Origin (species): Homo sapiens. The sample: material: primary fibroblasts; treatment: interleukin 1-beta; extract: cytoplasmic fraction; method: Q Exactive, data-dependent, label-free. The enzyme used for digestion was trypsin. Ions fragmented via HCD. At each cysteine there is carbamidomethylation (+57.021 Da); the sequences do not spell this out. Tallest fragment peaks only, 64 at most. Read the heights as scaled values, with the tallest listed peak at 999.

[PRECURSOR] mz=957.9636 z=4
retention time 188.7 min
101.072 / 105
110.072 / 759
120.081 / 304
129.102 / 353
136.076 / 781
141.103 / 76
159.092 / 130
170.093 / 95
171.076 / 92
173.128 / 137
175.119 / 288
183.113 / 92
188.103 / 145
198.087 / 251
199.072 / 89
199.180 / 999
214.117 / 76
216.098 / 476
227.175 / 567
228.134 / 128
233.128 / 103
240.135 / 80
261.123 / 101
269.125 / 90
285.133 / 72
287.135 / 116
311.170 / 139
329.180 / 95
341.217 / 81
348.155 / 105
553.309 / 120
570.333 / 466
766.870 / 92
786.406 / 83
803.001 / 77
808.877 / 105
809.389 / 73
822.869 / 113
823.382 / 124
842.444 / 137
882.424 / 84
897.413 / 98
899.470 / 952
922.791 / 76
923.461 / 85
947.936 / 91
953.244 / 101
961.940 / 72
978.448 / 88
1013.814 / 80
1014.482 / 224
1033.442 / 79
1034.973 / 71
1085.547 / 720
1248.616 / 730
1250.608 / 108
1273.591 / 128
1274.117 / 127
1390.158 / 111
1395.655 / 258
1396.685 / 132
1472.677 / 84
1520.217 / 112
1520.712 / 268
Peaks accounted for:
175.119 → y1
842.444 → y8
899.470 → y9
1085.547 → y10
1248.616 → y11
766.870 → y13++
1390.158 → y23++
1520.217 → y25++
1013.814 → y25+++
227.175 → b2
341.217 → b3
570.333 → b6
553.309 → y5-NH3
199.180 → a2
188.103 → internal NT-CO
198.087 → internal NT-H2O
216.098 → internal NT
228.134 → internal LN
233.128 → internal YP-CO
261.123 → internal YP
269.125 → internal NTA-H2O
285.133 → internal HF
287.135 → internal NTA
311.170 → internal LNT-H2O
329.180 → internal LNT
348.155 → internal PYS
101.072 → Imm-Q
110.072 → Imm-H
120.081 → Imm-F
136.076 → Imm-Y
159.092 → Imm-W
1520.712 → y25++ 13C
ID: LLNTAGGYPYSFWIGRNEEQHFYWGGSQPGIQR, 0.90
PTMs: none | Formula: C177H246N48O49 | Share of listed intensity explained: 73% | From protein: Contactin-associated protein 1 (CNTNAP1, P78357) | Residues: 682-714 | Residues the ladder does not order: T4-G6, G7-Y8, P9-Y10, S11-Q20, H21-F22, G26-Q32